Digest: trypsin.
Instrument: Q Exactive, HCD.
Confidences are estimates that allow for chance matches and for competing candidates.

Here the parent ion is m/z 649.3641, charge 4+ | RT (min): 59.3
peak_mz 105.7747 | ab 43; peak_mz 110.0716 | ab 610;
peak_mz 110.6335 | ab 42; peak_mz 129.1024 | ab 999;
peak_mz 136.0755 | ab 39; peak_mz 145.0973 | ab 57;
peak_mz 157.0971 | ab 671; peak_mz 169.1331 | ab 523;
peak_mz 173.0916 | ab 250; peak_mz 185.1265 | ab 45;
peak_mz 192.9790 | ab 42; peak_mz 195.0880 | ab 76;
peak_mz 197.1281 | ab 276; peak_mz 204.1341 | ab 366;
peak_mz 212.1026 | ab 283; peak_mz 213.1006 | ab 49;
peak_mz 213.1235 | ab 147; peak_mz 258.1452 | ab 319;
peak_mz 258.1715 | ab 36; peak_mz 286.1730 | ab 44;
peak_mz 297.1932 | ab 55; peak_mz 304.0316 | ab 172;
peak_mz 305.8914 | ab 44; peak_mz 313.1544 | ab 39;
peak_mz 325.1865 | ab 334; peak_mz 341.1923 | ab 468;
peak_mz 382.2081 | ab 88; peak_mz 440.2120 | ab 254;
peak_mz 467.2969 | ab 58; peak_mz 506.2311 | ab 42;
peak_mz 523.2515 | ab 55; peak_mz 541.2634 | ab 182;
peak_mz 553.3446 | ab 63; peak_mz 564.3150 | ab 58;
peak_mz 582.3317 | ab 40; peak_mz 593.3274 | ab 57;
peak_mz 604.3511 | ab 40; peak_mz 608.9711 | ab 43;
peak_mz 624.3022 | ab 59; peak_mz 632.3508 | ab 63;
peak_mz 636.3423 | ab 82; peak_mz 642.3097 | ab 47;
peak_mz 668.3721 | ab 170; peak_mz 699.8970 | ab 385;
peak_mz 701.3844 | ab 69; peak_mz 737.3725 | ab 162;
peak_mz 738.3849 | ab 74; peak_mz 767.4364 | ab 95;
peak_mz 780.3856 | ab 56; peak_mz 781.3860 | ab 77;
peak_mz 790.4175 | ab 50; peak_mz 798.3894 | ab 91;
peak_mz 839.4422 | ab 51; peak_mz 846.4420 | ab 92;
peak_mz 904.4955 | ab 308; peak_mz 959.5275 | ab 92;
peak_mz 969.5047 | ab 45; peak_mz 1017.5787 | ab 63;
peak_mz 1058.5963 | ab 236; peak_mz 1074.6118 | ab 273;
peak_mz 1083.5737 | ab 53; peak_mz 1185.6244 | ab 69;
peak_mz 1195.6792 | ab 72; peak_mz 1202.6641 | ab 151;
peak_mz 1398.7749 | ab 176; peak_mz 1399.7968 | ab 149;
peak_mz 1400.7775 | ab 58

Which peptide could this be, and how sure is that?
#1 GVTPNLDTITALPVQGLHVDLVHGK: 0.99

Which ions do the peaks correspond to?
110.0716 H immonium, 129.1024 a2, 145.0973 internal TA-28, 157.0971 b2, 169.1331 internal PV-28, 173.0916 internal TA, 185.1265 internal AL, 195.0880 internal HG, 197.1281 internal PV, 204.1341 y2, 212.1026 internal PN, 258.1452 b3, 325.1865 internal PNL, 341.1923 y3, 382.2081 internal PVQG, 440.2120 internal PNLD, 541.2634 internal PNLDT, 553.3446 y5, 564.3150 b6-18, 582.3317 b6, 593.3274 y11-17^2, 632.3508 internal PVQGLH, 668.3721 y6, 699.8970 y13^2, 767.4364 y7, 780.3856 b8-18, 781.3860 b8-17, 798.3894 b8, 904.4955 y8, 1017.5787 y9, 1074.6118 y10, 1083.5737 b11, 1185.6244 y11-17, 1202.6641 y11, 1398.7749 y13

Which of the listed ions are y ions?
y2, y3, y5, y6, y7, y8, y9, y10, y11 and y13.